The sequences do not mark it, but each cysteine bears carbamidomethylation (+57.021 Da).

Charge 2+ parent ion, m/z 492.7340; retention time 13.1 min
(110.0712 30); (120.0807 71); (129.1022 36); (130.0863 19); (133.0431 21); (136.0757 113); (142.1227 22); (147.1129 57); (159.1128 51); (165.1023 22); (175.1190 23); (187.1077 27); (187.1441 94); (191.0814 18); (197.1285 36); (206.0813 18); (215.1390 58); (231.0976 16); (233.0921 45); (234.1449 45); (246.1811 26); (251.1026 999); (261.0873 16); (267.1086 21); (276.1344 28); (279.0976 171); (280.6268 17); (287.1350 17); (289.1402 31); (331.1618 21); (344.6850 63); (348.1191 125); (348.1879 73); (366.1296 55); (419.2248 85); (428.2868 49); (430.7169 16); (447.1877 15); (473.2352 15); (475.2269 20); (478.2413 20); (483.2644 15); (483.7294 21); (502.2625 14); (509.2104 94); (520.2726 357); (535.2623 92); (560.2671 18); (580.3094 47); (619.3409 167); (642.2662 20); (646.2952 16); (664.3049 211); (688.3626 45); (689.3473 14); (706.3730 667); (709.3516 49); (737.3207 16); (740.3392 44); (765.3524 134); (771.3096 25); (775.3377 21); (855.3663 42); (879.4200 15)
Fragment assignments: y1 = 147.11 | y2 = 234.14 | y3 = 348.19 | y4 = 419.22 | y5 = 520.27 | y6 = 619.34 | y7 = 706.37 | b2 = 279.10 | b3 = 366.13 | y1-H2O = 129.10 | y1-NH3 = 130.09 | y3-NH3 = 331.16 | y5-H2O = 502.26 | y7-H2O = 688.36 | y7-NH3 = 689.35 | y7-H2O++ = 344.69 | b2-H2O = 261.09 | b3-H2O = 348.12 | b4-H2O = 447.19 | a2 = 251.10 | precursor-H2O++ = 483.73 | internal SV-CO = 159.11 | internal SV = 187.11 | internal TAN = 287.14 | Imm-Y = 136.08
Ranked matches:
1) DYSVTANSK [0.99]
PTMs: none | Calculated monoisotopic mass: 983.4560 Da | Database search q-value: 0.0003 | Protein's organism: Homo sapiens | Precursor neutral mass: 983.453 Da | Stretches of unproven order: D1-Y2
Likely also present: HEQNIDCGGGYVK/3 at m/z 492.89, with y2 = 246.18 | b2 = 267.11 | b4 = 509.21 | y6 = 580.31 | b6 = 737.32 | y7 = 740.34 | y8 = 855.37

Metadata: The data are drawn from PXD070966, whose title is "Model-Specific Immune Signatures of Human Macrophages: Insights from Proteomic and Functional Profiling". The biological material was derived from Homo sapiens. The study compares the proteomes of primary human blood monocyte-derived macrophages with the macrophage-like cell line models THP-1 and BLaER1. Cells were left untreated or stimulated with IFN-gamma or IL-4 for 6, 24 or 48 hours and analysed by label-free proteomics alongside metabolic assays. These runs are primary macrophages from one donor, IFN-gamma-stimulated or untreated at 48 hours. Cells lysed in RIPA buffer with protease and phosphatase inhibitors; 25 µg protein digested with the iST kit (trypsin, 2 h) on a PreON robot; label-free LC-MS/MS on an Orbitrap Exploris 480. The sample: material: PBMC-derived macrophages; treatment: untreated; time: 48 h; medium: RPMI-1640 with 5% human serum and M-CSF. Enzymatic digestion was performed using trypsin. Note that the data were acquired on Orbitrap Exploris 480 with HCD fragmentation.